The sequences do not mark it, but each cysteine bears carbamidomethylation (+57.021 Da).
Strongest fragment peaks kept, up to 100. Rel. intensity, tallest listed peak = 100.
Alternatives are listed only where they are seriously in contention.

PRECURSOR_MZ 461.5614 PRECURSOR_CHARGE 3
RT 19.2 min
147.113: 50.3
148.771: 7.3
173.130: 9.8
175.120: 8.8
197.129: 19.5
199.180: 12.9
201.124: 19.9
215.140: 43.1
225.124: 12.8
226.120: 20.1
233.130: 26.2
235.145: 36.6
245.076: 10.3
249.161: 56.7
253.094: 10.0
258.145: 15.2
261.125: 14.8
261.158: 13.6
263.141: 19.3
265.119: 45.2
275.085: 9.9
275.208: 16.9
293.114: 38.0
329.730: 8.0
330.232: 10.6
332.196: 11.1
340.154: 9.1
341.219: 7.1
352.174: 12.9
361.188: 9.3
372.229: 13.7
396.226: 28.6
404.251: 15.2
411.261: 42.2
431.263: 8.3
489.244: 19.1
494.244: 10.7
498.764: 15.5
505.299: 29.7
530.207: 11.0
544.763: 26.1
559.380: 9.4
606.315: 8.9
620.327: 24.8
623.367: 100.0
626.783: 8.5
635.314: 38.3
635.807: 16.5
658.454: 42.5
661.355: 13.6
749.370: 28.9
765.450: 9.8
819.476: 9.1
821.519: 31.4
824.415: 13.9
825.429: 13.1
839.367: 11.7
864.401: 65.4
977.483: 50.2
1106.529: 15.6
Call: IYELDEDTKEK
Confidence: almost certain, 99%
Elemental formula: C60H95N13O24 | Theoretical neutral mass: 1381.6613 Da | Precursor mass error: +0.8 ppm | Intensity explained: 31% | Bonds covered: 8 of 10 | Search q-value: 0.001 | Precursor neutral mass: 1381.662 Da | Stretches of unproven order: I1-Y2, K9-E10
Explained peaks: 147.113 y1, 249.161 a2, 258.145 y2-H2O, 404.251 y3, 489.244 y8++, 505.299 y4, 544.763 y9-H2O++, 620.327 y5, 626.783 y10-NH3++, 749.370 y6, 864.401 y7, 977.483 y8, 1106.529 y9

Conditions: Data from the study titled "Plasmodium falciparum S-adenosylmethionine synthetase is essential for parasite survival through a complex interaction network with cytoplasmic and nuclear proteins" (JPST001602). Enzyme used for proteolysis: trypsin. These are HCD spectra.